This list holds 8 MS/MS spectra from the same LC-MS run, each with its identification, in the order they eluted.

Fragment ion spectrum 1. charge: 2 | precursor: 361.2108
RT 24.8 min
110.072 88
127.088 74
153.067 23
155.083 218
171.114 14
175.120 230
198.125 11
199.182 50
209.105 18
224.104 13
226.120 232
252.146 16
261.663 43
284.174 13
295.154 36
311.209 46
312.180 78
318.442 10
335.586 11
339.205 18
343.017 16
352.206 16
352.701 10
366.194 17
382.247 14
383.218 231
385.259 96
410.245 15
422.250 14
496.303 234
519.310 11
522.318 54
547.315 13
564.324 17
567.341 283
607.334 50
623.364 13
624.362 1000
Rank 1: PGALAHR (confident)
Mass error: +5.5 ppm
Ions assigned: y6 624.362; y5 567.341; y4 496.303; b3 226.120; y3 383.218; y1 175.120; b2 155.083; imm. H 110.072; y2 312.180; a2 127.088; y6-NH3 607.334; a4 311.209; y2-NH3 295.154; int(AH) 209.105; b4 339.205; y3-NH3 366.194; precursor-H2O++ 352.206; b5 410.245; a5 382.247; y5++ 284.174; a3 198.125; precursor-NH3++ 352.701

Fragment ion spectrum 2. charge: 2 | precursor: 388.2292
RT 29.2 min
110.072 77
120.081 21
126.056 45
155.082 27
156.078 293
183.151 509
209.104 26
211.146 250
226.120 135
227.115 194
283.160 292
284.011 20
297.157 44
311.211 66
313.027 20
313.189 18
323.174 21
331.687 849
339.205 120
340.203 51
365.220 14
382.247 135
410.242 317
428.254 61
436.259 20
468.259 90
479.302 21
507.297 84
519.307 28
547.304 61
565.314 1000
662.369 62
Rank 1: LPPGALAH (confident)
Mass error: +6.5 ppm
Ions assigned: y6 565.314; y7++ 331.687; a2 183.151; int(PGALA) 410.242; y1 156.078; y6++ 283.160; b2 211.146; y2 227.115; int(PGA) 226.120; int(PGAL) 339.205; y5 468.259; int(PPGALA) 507.297; imm. H 110.072; y7 662.369; y3 340.203; int(PG) 155.082; y2-H2O 209.104; int(PPGA) 323.174; b5 436.259; int(GALA) 313.189; b4 365.220

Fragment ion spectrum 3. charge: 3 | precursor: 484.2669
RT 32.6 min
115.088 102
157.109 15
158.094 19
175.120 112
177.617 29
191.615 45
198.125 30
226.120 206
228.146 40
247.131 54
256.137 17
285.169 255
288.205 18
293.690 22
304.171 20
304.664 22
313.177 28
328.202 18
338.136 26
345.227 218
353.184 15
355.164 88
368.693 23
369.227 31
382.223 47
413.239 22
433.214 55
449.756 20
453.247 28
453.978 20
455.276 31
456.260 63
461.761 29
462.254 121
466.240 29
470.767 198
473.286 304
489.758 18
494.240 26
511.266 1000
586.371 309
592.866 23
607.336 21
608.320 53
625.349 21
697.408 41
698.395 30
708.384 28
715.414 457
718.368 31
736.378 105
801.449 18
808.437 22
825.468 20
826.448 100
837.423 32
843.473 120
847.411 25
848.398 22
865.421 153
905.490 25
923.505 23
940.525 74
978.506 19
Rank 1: RAGPEPQELQGIR (confident)
Mass error: +6.9 ppm
Ions assigned: b5 511.266; y6 715.414; y5 586.371; y4 473.286; b3 285.169; y3 345.227; int(PQ) 226.120; y8++ 470.767; b8 865.421; y8-NH3++ 462.254; y7 843.473; y1 175.120; b7 736.378; y7-NH3 826.448; int(EPQ) 355.164; y8 940.525; y4-NH3 456.260; b8++ 433.214; b5-H2O++ 247.131; b6 608.320; b4 382.223; b4++ 191.615; y6-H2O 697.408; b2 228.146; a8 837.423; y4-H2O 455.276; b7-H2O 718.368; int(PQ-CO) 198.125; y8-H2O++ 461.761; a7 708.384; b5-NH3 494.240; b8-H2O 847.411; b7++ 368.693; y8-NH3 923.505; y5++ 293.690; b8-NH3 848.398; y7-H2O++ 413.239; b6++ 304.664; y7-H2O 825.468; b9 978.506; y1-NH3 158.094; y2 288.205; y3-NH3 328.202; b9++ 489.758; b5++ 256.137; y1-H2O 157.109

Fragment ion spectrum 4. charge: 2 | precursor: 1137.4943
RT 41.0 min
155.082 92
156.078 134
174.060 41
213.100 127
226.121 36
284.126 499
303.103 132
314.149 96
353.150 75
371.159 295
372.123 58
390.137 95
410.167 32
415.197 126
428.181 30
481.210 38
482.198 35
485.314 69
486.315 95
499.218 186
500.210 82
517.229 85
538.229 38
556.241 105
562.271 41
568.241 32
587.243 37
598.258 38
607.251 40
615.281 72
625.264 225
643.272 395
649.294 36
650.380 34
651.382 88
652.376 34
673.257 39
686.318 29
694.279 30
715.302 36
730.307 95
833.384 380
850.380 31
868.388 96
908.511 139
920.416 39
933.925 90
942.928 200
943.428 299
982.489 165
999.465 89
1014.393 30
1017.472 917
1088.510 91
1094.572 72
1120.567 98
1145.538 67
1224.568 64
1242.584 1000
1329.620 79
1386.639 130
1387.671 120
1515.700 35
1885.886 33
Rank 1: [Acetyl]-MESPGESGAGSPGAPSPSSFTTGH (confident)
Mass error: +8.7 ppm
Ions assigned: y13 1242.584; y10 1017.472; int(PGE) 284.126; y8 833.384; y21++ M+1 943.428; int(ESPG) 371.159; y21++ 942.928; int(PGESGA) 499.218; y1 156.078; b2 303.103; y15 1386.639; y2 213.100; y4 415.197; y3 314.149; b3 390.137; int(PG) 155.082; y11 1088.510; y21-H2O++ 933.925; y10-H2O 999.465; y14 1329.620; y12 1145.538; y13-H2O 1224.568; b3-H2O 372.123; b1 174.060; y5 562.271; b6 673.257; y9 920.416; y6 649.294; int(PGA) 226.121; b11-H2O 1014.393; int(PGESG) 428.181

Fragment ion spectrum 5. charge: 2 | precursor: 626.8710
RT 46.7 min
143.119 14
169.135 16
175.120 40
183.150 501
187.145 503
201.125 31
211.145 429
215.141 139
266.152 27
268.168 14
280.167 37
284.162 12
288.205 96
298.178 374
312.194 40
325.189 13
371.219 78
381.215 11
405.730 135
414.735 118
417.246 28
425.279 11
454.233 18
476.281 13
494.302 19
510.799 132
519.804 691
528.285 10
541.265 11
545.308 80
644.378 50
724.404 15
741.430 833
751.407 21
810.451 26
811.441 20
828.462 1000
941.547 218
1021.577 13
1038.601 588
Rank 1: TLPLSPVQELR (confident)
Mass error: +7.0 ppm
Ions assigned: y7 828.462; y6 741.430; y9++ 519.804; y9 1038.601; a2 187.145; int(LP-CO) 183.150; int(LP) 211.145; int(PLS) 298.178; y8 941.547; b2 215.141; y7-H2O++ 405.730; y9-H2O++ 510.799; y7++ 414.735; y2 288.205; y4 545.308; y6++ 371.219; y5 644.378; b3 312.194; y1 175.120; int(PLS-H2O) 280.167; int(LS) 201.125; y3 417.246; int(SPV-H2O) 266.152; y7-H2O 810.451; y7-NH3 811.441; b5-H2O 494.302; int(PVQE) 454.233; y6-NH3 724.404; y9-NH3 1021.577; int(PVQ) 325.189; int(SPV) 284.162; b4 425.279; y4-NH3 528.285

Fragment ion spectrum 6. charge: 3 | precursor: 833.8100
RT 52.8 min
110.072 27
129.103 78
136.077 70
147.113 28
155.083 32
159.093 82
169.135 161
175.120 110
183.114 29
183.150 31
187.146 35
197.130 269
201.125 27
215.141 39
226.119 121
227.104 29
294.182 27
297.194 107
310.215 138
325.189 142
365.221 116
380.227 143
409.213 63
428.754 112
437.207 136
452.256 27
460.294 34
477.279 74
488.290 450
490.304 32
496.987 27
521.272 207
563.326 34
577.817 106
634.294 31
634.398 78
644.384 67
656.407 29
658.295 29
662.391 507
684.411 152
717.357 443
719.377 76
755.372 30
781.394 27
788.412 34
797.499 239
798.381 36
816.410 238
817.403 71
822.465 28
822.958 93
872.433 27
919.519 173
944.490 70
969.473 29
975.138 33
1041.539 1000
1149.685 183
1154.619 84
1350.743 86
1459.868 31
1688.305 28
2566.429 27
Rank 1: PLSPPAVPPPPVPVLPGAVPSQTER (probable)
Mass error: +7.4 ppm
Ions assigned: y10 1041.539; b7 662.391; int(PPPPV) 488.290; y6 717.357; int(VP) 197.130; y10++ 521.272; b12 1149.685; y18++ 919.519; int(VP-CO) 169.135; int(PGAV) 325.189; int(PVL) 310.215; int(PGA) 226.119; int(PPAV) 365.221; y1 175.120; y11++ 577.817; y13 1350.743; y11 1154.619; a7 634.398; y9 944.490; b7-H2O 644.384; b6 563.326; int(PG) 155.083; int(PPVPV) 490.304; a2 183.150; int(LS-H2O) 183.114; y16++ 822.465; int(LS) 201.125; int(VPP) 294.182

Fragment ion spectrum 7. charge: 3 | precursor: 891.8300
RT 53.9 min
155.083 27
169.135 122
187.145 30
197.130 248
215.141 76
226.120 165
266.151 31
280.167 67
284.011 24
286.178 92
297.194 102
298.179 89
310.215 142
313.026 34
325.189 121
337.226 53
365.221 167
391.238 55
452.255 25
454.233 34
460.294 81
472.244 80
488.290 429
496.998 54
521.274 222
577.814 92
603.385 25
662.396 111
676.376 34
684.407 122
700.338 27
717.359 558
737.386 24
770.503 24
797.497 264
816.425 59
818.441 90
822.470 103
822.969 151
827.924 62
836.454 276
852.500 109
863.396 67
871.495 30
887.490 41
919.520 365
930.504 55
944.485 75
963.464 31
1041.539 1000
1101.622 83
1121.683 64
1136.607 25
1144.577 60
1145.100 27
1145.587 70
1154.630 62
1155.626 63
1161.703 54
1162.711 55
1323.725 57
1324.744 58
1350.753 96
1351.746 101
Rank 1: SSPLSPPAVPPPPVPVLPGAVPSQTER (probable)
Mass error: +5.4 ppm
Ions assigned: y10 1041.539; y6 717.359; int(PPPPV) 488.290; y18++ 919.520; b9 836.454; int(VP) 197.130; y10++ 521.274; int(PPAV) 365.221; int(PGA) 226.120; y16++ M+1 822.969; int(PVL) 310.215; int(VP-CO) 169.135; int(PGAV) 325.189; y16++ 822.470; y13 M+1 1351.746; y13 1350.753; y11++ 577.814; b9-H2O 818.441; int(SPL) 298.179; y22++ 1101.622; b5 472.244; y9 944.485; int(SPL-H2O) 280.167; y11 M+1 1155.626; y11 1154.630; y7 816.425; b14 1323.725; int(VPPP) 391.238; b5-H2O 454.233; int(PPA) 266.151; int(PG) 155.083; y6-NH3 700.338; y11-H2O 1136.607; b8 737.386

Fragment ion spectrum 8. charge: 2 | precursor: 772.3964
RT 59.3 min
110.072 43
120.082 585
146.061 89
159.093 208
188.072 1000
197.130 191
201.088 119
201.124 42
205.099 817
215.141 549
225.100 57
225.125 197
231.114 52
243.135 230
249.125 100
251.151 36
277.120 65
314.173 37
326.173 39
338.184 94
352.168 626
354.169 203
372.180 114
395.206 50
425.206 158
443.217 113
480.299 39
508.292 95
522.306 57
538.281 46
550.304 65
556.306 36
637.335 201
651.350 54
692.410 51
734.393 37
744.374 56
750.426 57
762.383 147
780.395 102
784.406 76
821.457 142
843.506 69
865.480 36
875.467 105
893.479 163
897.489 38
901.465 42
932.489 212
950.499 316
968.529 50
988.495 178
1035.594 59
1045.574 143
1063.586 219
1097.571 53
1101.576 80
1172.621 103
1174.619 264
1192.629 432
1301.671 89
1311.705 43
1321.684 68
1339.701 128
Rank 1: ELEAISHLGIEFW (confident)
Mass error: +4.1 ppm
Ions assigned: y1 205.099; y2 352.168; imm. F 120.082; a2 215.141; b11 1192.629; b9 950.499; b11-H2O 1174.619; b2 243.135; b10 1063.586; b9-H2O 932.489; imm. W 159.093; b3-H2O 354.169; b2-H2O 225.125; y8 988.495; b8 893.479; b4-H2O 425.206; b7-H2O 762.383; b10-H2O 1045.574; b12 1339.701; int(EA) 201.088; b3 372.180; b4 443.217; b8-H2O 875.467; y10 1172.621; b7 780.395; int(EF-CO) 249.125; int(ISH) 338.184; y11 1301.671; y9 1101.576; b12-H2O 1321.684; int(EF) 277.120; a10 1035.594; int(SH) 225.100; int(SHLG) 395.206; imm. H 110.072; a12 1311.705; y7 901.465; int(IS) 201.124; int(LEA) 314.173; a8 865.480; int(HL) 251.151; b5 556.306

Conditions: The biological source of the sample is Homo sapiens. Fragmentation technique: HCD.